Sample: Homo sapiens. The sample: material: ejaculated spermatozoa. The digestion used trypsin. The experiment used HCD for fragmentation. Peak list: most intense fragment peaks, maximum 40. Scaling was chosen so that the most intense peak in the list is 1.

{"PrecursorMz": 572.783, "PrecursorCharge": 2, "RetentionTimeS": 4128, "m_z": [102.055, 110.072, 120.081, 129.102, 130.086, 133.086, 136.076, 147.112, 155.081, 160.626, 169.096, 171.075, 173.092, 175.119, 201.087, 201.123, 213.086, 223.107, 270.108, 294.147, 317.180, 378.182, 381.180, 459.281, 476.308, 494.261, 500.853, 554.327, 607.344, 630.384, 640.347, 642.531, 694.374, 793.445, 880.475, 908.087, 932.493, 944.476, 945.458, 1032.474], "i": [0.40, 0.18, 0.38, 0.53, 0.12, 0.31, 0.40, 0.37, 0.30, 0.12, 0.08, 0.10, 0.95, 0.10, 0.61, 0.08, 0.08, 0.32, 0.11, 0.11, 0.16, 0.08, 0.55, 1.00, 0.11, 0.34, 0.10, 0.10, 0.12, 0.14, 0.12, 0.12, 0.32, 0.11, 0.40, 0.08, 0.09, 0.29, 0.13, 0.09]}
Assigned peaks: a2 = 173.092; b2 = 201.087; y3 = 381.180; y1-H2O = 129.102; y8-CH4SO = 880.475; imm E = 102.055; imm Y = 136.076; y1 = 147.112; y4 = 494.261; y6 = 694.374; y8 = 944.476; y3-CH4SO = 317.180; y5 = 607.344; y1-NH3 = 130.086; y2 = 294.147; b3-H2O = 270.108; y7-CH4SO = 793.445; internal SL = 201.123
Rank 1: AESYSLISM(+15.99)K 99%
Modifications: oxidation on M9 | Chemical formula: C49H81N11O18S | Calculated mass: 1143.5482 Da | Matched intensity: 59% | Backbone bonds with an ion: 7 of 9